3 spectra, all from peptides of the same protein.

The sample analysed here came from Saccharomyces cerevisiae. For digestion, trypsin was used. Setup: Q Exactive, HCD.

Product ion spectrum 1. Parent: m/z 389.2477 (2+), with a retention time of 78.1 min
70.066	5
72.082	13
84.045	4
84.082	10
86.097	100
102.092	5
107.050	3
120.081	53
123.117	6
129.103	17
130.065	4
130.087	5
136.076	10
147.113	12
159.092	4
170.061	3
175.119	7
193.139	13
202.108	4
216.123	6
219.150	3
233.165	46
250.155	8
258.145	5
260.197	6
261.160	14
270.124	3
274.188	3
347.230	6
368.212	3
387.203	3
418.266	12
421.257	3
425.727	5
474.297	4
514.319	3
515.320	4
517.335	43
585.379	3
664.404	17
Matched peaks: 86.097 imm. L/I | 120.081 imm. F | 233.165 a2 | 517.335 y5 | 129.103 y1-H2O | 664.404 y6 | 261.160 b2 | 72.082 imm. V | 147.113 y1 | 418.266 y4 | 84.082 imm. K-NH3 | 347.230 y3 | 260.197 y2 | 258.145 internal-VAS | 130.087 y1-NH3
Candidate peptides:
1. LFVASIK | almost certain

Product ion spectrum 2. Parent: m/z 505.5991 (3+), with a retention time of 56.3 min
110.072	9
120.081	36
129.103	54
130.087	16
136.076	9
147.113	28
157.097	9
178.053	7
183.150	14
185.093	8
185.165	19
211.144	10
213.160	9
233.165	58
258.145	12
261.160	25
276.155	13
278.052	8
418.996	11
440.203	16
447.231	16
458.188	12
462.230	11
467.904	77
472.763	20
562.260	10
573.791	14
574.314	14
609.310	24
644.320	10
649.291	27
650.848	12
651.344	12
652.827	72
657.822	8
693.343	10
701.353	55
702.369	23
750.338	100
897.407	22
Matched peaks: 467.904 y13(3+) | 652.827 y12(2+) | 701.353 y13(2+) | 129.103 y1-H2O | 147.113 y1 | 609.310 y11(2+) | 472.763 y8(2+) | 130.087 y1-NH3 | 573.791 y10(2+) | 183.150 a2 | 574.314 y5 | 276.155 y2 | 458.188 internal-PSASD | 258.145 y2-H2O | 462.230 b9-H2O(2+) | 211.144 b2
Candidate peptides:
1. LPSASDNKQNALEK | almost certain
Likely also present: IFTSDSANR (2+), giving 261.160 b2 | 447.231 y4 | 562.260 y5 | 649.291 y6 | 750.338 y7 | 897.407 y8

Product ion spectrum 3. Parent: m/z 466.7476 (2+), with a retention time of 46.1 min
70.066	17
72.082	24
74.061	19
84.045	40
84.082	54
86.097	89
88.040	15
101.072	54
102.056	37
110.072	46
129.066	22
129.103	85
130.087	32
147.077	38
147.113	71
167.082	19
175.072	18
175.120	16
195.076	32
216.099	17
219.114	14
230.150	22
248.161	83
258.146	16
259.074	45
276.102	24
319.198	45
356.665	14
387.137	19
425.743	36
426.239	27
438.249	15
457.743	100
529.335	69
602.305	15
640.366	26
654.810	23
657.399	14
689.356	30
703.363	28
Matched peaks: 457.743 parent-H2O(2+) | 86.097 imm. L/I | 129.103 y1-H2O | 248.161 y2 | 147.113 y1 | 529.335 y5 | 84.082 imm. K-NH3 | 101.072 a1 | 319.198 y3 | 259.074 b2-NH3 | 84.045 imm. Q-NH3 | 130.087 y1-NH3 | 640.366 y6-NH3 | 276.102 b2 | 230.150 y2-H2O | 74.061 imm. T | 387.137 b3-NH3 | 70.066 imm. P | 657.399 y6
Candidate peptides:
1. QM[Oxidation]QPIATK | almost certain

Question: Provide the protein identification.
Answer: Protein SSD1 (SSD1, P24276).

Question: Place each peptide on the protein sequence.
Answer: LFVASIK (616-622), QMQPIATK (911-918), LPSASDNKQNALEK (1186-1199).

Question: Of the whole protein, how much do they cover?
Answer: The covered part amounts to 29 of 1250 residues (2%).